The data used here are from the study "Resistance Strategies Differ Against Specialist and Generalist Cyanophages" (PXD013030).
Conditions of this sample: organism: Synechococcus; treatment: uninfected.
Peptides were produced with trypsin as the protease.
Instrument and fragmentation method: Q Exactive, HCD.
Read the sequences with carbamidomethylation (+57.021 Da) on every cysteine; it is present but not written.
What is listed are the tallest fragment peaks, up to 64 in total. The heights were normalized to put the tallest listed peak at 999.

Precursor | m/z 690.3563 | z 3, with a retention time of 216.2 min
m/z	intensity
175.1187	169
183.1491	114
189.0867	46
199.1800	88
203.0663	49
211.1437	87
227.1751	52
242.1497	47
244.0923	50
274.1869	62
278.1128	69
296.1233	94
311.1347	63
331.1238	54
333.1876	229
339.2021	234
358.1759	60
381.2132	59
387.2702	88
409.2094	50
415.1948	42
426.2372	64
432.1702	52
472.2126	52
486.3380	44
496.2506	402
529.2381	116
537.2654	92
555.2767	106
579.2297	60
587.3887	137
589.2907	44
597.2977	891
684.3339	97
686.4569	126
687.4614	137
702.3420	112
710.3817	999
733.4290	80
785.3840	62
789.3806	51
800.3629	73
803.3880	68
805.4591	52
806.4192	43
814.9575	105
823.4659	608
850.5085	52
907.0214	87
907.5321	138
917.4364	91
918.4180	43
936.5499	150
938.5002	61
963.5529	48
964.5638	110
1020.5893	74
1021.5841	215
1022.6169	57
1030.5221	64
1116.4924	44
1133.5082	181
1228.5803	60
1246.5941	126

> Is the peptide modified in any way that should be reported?
No modification to report.

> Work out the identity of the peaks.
{"y1": 175.1187, "y3": 333.1876, "y4": 496.2506, "y5": 597.2977, "y6": 710.3817, "y7": 823.4659, "y8": 936.5499, "b5": 555.2767, "b6": 702.3420, "b7": 803.3880, "b10": 1133.5082, "b11": 1246.5941, "y7-H2O": 805.4591, "b3-H2O": 296.1233, "b4-H2O": 409.2094, "b5-H2O": 537.2654, "b6-H2O": 684.3339, "b7-H2O": 785.3840, "b10-NH3": 1116.4924, "b11-H2O": 1228.5803, "a2": 189.0867, "int PL-CO": 183.1491, "int LL-CO": 199.1800, "int SD": 203.0663, "int PL": 211.1437, "int LL": 227.1751, "int LQ": 242.1497, "int DQ": 244.0923, "int SDQ": 331.1238, "int PLQ": 339.2021, "int SPLQ": 426.2372, "int TSDQ": 432.1702}

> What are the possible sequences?
ESPLQFTSDQLLLTYGTR (firm)

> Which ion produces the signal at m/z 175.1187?
The peak at m/z 175.1187 is the ion y1, which here means the last residue (R), charge 1+.

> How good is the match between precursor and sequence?
m/z calculated: 690.3565. Resulting error: -0.3 ppm.